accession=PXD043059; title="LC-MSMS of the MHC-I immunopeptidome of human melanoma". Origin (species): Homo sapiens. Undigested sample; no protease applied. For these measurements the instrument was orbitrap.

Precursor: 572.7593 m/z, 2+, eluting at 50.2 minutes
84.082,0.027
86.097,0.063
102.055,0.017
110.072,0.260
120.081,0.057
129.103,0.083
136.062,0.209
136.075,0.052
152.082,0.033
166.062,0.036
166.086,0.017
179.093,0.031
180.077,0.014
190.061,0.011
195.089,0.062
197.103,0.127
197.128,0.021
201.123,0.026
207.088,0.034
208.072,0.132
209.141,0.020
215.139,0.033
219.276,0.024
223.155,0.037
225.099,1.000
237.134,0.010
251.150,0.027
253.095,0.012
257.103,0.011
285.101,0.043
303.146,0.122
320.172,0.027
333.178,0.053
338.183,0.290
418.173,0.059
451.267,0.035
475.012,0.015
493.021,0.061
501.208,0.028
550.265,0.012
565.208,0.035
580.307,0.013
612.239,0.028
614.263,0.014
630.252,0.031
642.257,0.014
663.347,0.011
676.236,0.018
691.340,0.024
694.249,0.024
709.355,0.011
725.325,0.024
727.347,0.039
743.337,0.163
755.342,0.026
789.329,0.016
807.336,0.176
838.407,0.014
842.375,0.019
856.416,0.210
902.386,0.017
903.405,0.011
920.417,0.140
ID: SHILEM[Oxidation]DHF, 99%
Elemental formula: C50H73N13O16S
Intensity explained: 72%
Bonds covered: 7 of 8
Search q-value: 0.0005
Observed mass: 1143.504 Da
Ion assignments:
  86.097 L/I immonium
  102.055 E immonium
  110.072 H immonium
  120.081 F immonium
  166.086 y1
  197.103 a2
  207.088 b2-H2O
  223.155 HI-CO internal
  225.099 b2
  251.150 HI internal
  253.095 DH internal
  303.146 y2
  320.172 b3-H2O
  338.183 b3
  418.173 y3
  451.267 b4
  501.208 y4-CH4SO
  565.208 y4
  580.307 b5
  630.252 y5-CH4SO
  663.347 b6-CH4SO
  676.236 y5-H2O
  694.249 y5
  727.347 b6
  743.337 y6-CH4SO
  789.329 y6-H2O
  807.336 y6
  842.375 b7
  856.416 y7-CH4SO
  920.417 y7